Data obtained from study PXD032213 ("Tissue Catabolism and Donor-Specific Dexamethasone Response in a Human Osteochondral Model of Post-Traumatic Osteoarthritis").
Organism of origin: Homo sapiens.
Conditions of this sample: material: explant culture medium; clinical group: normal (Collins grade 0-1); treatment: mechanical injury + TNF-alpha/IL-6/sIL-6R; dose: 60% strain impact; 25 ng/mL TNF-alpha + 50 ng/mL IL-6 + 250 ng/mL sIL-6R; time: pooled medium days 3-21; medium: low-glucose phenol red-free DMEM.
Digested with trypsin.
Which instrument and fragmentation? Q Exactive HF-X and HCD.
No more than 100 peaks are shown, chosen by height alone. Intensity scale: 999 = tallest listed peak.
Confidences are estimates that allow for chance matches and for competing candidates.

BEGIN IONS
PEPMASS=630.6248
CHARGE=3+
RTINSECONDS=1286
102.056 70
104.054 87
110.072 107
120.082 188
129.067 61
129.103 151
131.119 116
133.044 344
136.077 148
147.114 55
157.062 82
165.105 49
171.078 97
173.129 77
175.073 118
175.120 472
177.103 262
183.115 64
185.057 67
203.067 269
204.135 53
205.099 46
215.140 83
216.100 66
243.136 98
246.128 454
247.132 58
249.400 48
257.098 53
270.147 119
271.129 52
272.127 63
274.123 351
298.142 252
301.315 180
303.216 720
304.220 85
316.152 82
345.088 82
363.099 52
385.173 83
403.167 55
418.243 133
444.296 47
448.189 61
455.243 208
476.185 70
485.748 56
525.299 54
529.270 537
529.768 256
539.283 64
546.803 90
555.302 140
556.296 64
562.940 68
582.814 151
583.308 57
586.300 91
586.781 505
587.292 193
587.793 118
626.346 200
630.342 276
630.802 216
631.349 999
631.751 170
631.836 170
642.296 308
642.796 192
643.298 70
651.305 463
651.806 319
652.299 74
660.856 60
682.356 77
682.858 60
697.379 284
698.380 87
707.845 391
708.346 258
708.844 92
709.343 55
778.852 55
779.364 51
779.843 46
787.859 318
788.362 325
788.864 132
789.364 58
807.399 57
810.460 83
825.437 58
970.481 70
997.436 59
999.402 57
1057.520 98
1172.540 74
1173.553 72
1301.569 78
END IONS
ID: N(+0.98)SLC(+57.02)IEN(+0.98)SC(+57.02)IAAHDKR (confidence 98%)
Chemical formula: C75H124N24O29S2
Theoretical neutral mass: 1888.8407 Da
Precursor mass error: +6.2 ppm
Matched intensity: 62%
Bonds covered: 14 of 15
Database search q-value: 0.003
Protein's organism: Homo sapiens
Residues the ladder does not order: N1-S2
Annotation:
mz,ion
102.056,immonium E
110.072,immonium H
133.044,immonium C(cam)
175.073,a2+
175.120,y1+
185.057,b2-H2O+
203.067,b2+
215.140,int IE-CO
243.136,int IE
246.128,int LC(+57.02)-CO
247.132,int LC(+57.02)-CO M+1
274.123,int LC(+57.02)
298.142,b3-H2O+
303.216,y2+
304.220,y2+ M+1
316.152,b3+
345.088,int N(+0.98)SC(+57.02)-H2O
363.099,int N(+0.98)SC(+57.02)
403.167,int C(+57.02)IE
418.243,y3+
448.189,a4+
476.185,b4+
485.748,y8++
529.270,y9++
529.768,y9++ M+1
555.302,y4+
586.781,y10++
626.346,y5+
642.296,y11-H2O++
642.796,y11-H2O++ M+1
643.298,y11-H2O++ M+2
651.305,y11++
651.806,y11++ M+1
697.379,y6+
698.380,y6+ M+1
707.845,y12++
708.346,y12++ M+1
708.844,y12++ M+2
709.343,y12++ M+3
778.852,y13-H2O++
787.859,y13++
788.362,y13++ M+1
788.864,y13++ M+2
789.364,y13++ M+3
810.460,y7+
970.481,y8+
1057.520,y9+
1172.540,y10+
1173.553,y10+ M+1